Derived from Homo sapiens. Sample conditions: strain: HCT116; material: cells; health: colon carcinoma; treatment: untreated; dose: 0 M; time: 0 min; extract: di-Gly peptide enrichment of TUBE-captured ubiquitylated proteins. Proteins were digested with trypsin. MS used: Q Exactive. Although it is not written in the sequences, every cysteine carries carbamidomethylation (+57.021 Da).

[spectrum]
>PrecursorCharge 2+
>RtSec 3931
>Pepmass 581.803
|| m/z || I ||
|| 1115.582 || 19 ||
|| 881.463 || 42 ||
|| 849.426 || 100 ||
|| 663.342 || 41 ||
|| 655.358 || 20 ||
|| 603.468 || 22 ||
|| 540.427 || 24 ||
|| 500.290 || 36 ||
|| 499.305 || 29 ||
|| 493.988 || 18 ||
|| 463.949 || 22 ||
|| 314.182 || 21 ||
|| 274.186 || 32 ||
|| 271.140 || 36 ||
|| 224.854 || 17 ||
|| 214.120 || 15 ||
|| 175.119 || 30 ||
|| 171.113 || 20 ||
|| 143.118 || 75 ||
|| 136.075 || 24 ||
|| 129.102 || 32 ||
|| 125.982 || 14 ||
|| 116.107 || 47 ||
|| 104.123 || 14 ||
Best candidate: AK(gg)WYPEVR, 99%
Molecular formula: C54H79N15O14
Calculated monoisotopic mass: 1161.5931 Da
Observed mass: 1161.591 Da
Residues the ladder does not order: A1-K2, P5-E6
Annotated peaks: 136.075 = immonium Y; 175.119 = y1; 274.186 = y2; 314.182 = b2; 500.290 = y4; 663.342 = y5; 849.426 = y6